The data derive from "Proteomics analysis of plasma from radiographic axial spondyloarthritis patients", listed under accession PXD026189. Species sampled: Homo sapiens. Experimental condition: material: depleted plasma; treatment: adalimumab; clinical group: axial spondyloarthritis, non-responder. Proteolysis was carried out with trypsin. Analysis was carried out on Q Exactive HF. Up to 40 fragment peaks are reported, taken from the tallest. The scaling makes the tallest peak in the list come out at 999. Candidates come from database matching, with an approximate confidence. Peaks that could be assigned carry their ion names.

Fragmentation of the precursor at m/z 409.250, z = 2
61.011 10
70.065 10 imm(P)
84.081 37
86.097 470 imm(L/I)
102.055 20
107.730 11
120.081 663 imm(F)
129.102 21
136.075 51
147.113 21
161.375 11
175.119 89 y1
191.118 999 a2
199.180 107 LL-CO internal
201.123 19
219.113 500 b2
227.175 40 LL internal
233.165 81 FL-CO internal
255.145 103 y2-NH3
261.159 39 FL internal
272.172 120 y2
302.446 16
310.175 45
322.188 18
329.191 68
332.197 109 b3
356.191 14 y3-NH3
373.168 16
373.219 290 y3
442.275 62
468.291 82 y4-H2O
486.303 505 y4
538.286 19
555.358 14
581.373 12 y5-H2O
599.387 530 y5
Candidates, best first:
* AFLLTPR, 99%
Modified residues: none | Intensity explained: 91% | Cleavages seen: 5 of 6 | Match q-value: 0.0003 | From protein: Apolipoprotein M (APOM, O95445) | Residues: 172-178 | Protein's organism: Homo sapiens | Precursor neutral mass: 816.485 Da